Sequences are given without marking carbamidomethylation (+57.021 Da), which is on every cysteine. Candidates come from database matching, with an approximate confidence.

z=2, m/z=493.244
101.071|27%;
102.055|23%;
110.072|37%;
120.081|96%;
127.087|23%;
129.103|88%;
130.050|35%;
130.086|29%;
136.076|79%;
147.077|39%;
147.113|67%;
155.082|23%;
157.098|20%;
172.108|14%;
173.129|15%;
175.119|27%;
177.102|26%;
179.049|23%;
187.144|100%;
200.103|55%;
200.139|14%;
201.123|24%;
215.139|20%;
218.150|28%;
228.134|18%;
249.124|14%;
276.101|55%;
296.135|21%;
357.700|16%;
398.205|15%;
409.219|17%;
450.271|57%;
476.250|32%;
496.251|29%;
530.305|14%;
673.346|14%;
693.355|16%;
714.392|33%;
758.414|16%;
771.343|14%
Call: TLSAHLSPC
Est. probability: 40%
Also possible: something unlisted (60%)
Neutral mass: 984.473 Da
Explained peaks:
y1 +C 179.049
y2 +P 276.101
y7 771.343
b2 +TL 215.139
a2 187.144
H immonium 110.072

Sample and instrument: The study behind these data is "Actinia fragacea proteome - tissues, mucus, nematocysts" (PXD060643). Sample source (organism): Actinia fragacea. The sample: extract: SDT buffer protein extract, trypsin digest. Digestion was done with trypsin. The peptide ions were fragmented by HCD; the mass spectrometer was Q Exactive HF.